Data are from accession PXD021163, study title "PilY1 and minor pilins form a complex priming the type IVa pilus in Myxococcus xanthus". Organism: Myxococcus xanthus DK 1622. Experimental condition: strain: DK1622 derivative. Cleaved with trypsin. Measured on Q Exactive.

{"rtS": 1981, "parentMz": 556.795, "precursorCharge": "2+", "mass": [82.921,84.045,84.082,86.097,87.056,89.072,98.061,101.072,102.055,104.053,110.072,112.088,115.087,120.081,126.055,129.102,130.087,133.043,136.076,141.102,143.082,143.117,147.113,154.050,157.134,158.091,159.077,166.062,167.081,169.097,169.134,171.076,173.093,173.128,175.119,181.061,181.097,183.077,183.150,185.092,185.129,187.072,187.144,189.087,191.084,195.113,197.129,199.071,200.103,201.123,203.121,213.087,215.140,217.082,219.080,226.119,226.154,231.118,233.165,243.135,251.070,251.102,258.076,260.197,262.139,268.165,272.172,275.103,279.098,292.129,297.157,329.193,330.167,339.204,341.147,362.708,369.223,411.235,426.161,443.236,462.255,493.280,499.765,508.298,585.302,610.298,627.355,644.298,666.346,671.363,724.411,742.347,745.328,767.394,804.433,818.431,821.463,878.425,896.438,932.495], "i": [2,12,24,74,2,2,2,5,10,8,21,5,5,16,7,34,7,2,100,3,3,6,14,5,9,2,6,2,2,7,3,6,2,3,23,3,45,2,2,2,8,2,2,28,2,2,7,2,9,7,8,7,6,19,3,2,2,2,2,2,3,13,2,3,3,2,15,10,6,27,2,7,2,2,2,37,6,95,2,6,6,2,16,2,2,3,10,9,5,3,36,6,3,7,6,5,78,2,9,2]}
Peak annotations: {"84.045": "Imm-Q-NH3", "86.097": "Imm-L/I", "87.056": "Imm-N", "101.072": "Imm-Q", "112.088": "Imm-R-NH3", "136.076": "Imm-Y", "141.102": "internal PA-CO", "157.134": "internal AL-CO", "158.091": "y1-NH3", "169.097": "internal PA", "175.119": "y1", "185.129": "internal AL", "195.113": "internal PP", "226.119": "internal QP", "275.103": "b2-NH3", "292.129": "b2", "329.193": "y3", "362.708": "y7++", "411.235": "y8++", "443.236": "y4", "493.280": "internal PPALN", "627.355": "y6", "724.411": "y7", "804.433": "y8-NH3", "821.463": "y8", "932.495": "y9-NH3"}
Shortlist:
1. YQPPALNPGR (firm)
PTMs: none
Calculated monoisotopic mass: 1111.5774 Da
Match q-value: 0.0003
Protein match: Non-ribosomal peptide synthetase/polyketide synthase (MXAN_3779, Q1D5W2)
Protein positions: 14204-14213
Species: Myxococcus xanthus
Neutral mass: 1111.575 Da
Likely co-fragmented peptide: SEETGFSLDK, charge 2, m/z 556.76; its peaks: y1 147.113, b2 217.082, y2 262.139, y4 462.255, y6 666.346, y7 767.394, y8 896.438